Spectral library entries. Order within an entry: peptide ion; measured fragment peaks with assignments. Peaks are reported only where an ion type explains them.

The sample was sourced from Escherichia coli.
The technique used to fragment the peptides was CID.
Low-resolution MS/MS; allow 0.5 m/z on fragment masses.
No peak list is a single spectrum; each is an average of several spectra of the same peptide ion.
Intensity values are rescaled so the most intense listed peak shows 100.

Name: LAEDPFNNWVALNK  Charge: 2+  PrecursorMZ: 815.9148
    261.2:14.7 (y2)
    374.2:14.2 (y3)
    429.2:17.7 (b4)
    445.3:47.7 (y4)
    446.3:9.5 (y4 13C)
    544.2:20.2 (y5)
    601.9:45.9 (y10^2+)
    659.6:17.7 (y11^2+)
    730.3:18.3 (y6)
    759.4:10.5 (y13^2+ or a7)
    787.3:12.4 (b7)
    844.6:14.5 (y7)
    884.4:8.8 (b8-NH3)
    958.5:14.1 (y8)
    1070.3:9.6 (b9-NH3)
    1105.6:10.7 (y9)
    1186.3:34.9 (b10)
    1187.4:19.8 (b10 13C)
    1202.5:100.0 (y10)
    1203.5:63.9 (y10 13C)
    1257.5:12.8 (b11)
    1317.6:25.5 (y11)
    1318.6:15.6 (y11 13C)
Conf.: 0.99

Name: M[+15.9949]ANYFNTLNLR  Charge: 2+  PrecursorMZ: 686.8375
    219.1:9.7 (b2)
    288.3:5.6 (y2)
    316.3:5.9 (b3-NH3)
    333.2:8.1 (b3)
    402.3:24.2 (y3)
    468.2:8.3 (a4)
    496.2:28.3 (b4)
    515.3:19.5 (y4)
    598.3:7.4 (y5-H2O)
    616.4:27.8 (y5)
    617.5:6.1 (y5 13C)
    625.2:5.8 (b5-H2O)
    626.3:8.8 (b5-NH3)
    643.3:14.6 (b5)
    712.5:7.8 (y6-H2O)
    713.4:8.6 (y6-NH3)
    730.5:69.0 (y6)
    731.4:21.1 (y6 13C)
    740.4:5.7 (b6-NH3)
    757.4:5.6 (b6)
    859.5:8.2 (y7-H2O)
    860.5:11.8 (y7-NH3)
    877.5:100.0 (y7)
    878.5:37.0 (y7 13C)
    953.4:6.6 (b8-H2O)
    954.4:10.2 (b8-NH3)
    1040.5:49.0 (y8)
    1041.5:23.1 (y8 13C)
    1137.5:7.4 (y9-NH3)
    1154.5:31.9 (y9)
    1155.5:15.7 (y9 13C)
Conf.: 0.99

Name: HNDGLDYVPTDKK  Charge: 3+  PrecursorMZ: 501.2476
    275.3:12.2 (y2)
    294.7:21.8 (y5^2+)
    344.3:3.2 (y6^2+)
    408.2:7.5 (b7^2+)
    425.8:9.3 (y7^2+)
    483.2:11.4 (y8^2+)
    491.2:7.0 (y4)
    537.3:4.4 (b5)
    570.3:8.6 (y5-H2O)
    588.3:100.0 (y5)
    589.3:27.9 (y5 13C)
    626.0:3.3 (y11^2+)
    652.3:32.8 (b6)
    653.3:9.7 (b6 13C)
    683.0:9.5 (y12^2+)
    687.4:9.4 (y6)
    815.3:54.8 (b7)
    816.3:21.9 (b7 13C)
    914.4:26.4 (b8)
    915.3:12.2 (b8 13C)
Conf.: 0.99

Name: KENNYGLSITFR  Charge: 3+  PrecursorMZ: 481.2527
    312.2:14.6 (y5^2+)
    322.3:13.0 (y2)
    353.8:9.2 (b6^2+)
    401.4:16.1 (b7-H2O^2+)
    410.2:27.1 (b7^2+)
    423.3:100.0 (y3)
    424.3:15.6 (y3 13C)
    453.8:27.1 (b8^2+)
    486.4:13.7 (b4)
    501.3:33.9 (b9-H2O^2+)
    510.5:15.8 (b9^2+)
    536.3:41.9 (y4)
    560.9:27.7 (b10^2+)
    623.3:65.4 (y5)
    624.4:10.4 (y5 13C)
    688.3:15.3 (b6-H2O)
    706.3:36.6 (b6)
    707.3:12.2 (b6 13C)
    793.5:8.7 (y7)
    819.4:46.8 (b7)
    820.4:12.5 (b7 13C)
    888.4:11.9 (b8-H2O)
    906.4:8.6 (b8)
Conf.: 0.99